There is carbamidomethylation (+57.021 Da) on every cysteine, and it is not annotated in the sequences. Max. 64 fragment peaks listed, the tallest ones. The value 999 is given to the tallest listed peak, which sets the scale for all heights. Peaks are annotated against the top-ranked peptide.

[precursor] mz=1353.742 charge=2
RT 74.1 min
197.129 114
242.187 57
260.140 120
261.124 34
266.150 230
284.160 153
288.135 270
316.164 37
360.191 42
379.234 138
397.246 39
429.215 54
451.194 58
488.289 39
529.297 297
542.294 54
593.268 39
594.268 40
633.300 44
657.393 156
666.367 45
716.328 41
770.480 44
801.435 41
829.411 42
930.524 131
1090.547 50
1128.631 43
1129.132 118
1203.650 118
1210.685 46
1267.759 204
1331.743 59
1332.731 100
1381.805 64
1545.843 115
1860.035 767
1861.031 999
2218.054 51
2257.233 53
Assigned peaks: [(529.297, "y5+"), (657.393, "y6+ +K"), (770.480, "y7+ +L"), (1267.759, "y12+"), (1381.805, "y13+ +N"), (1860.035, "y17+"), (930.524, "y17++"), (1128.631, "y21++"), (288.135, "b2+ +TW"), (451.194, "b3+ +Y"), (716.328, "b6-H2O+"), (829.411, "b7-H2O+"), (2257.233, "b20-H2O+"), (260.140, "a2+"), (197.129, "internal PV"), (242.187, "internal LK"), (261.124, "internal YP"), (266.150, "internal PVS-H2O"), (284.160, "internal PVS"), (316.164, "internal PAF"), (360.191, "internal YPV"), (397.246, "internal PVSI"), (593.268, "internal PAFYN"), (1861.031, "y17+ isotope")]
Best candidate: TWYPVSIPAFYNPVTSLLKPVGEK [good]
Theoretical neutral mass: 2705.4469 Da
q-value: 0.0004
Species: Homo sapiens
Neutral mass: 2705.469 Da
Residues the ladder does not order: T1-W2, P4-I7, P8-Y11, P13-L17, P20-K24

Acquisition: The material is from Homo sapiens. Sample conditions: strain: HEK293T; material: cells; treatment: paclitaxel (mitotic arrest); time: mitosis; medium: DMEM with 10% fetal bovine serum; extract: anti-FLAG immunoprecipitation, in-gel digest. Digest: trypsin. Spectra from Q Exactive HF, fragmentation method HCD.